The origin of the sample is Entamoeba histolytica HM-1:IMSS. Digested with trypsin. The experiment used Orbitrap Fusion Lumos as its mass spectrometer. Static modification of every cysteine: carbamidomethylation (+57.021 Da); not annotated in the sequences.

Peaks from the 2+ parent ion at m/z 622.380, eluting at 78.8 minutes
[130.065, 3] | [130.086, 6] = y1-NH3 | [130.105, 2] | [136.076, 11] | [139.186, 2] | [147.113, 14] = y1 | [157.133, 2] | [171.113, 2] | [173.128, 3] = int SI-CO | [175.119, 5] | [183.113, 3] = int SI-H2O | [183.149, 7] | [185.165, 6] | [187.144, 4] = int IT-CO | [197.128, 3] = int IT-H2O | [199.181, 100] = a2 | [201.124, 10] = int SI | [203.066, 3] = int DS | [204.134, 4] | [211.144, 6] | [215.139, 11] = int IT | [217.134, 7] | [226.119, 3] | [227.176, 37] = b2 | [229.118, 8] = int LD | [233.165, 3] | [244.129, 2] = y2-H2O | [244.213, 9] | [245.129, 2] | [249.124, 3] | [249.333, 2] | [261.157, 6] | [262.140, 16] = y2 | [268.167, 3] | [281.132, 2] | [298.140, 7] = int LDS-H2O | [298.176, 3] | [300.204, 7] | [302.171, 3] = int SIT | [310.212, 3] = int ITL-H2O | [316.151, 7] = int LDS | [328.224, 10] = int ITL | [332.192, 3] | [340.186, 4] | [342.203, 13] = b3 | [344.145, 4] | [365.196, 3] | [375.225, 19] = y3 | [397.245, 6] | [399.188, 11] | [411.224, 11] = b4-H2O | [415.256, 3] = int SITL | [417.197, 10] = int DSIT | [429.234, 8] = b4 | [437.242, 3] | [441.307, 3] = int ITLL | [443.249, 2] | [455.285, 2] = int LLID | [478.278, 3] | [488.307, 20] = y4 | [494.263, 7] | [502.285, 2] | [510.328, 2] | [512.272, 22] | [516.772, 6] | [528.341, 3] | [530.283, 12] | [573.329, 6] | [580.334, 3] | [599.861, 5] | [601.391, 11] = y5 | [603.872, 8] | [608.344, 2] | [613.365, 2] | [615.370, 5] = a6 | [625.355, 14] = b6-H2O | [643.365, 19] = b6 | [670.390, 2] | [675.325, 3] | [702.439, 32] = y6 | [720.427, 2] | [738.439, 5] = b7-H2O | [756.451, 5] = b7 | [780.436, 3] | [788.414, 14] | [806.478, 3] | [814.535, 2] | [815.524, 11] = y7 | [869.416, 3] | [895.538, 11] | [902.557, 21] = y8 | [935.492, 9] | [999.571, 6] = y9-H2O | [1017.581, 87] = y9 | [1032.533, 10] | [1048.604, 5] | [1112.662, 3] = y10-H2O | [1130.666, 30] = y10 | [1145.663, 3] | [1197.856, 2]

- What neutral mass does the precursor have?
  Neutral mass = 2 × (m/z − 1.00728) = 1242.745 Da.

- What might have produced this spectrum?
  ILDSITLLIDK
ID confidence: very strong
Not ruled out: -

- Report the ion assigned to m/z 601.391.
  mz=601.391; ion=y5; description=the last 5 residues (LLIDK), charge 1+

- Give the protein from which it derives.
  Rho-GAP domain-containing protein (EHI_068530, C4LU44), residues 858 to 868; number of other genes with the same peptide: 1.

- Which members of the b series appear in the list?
  b2, b3, b4, b6 and b7.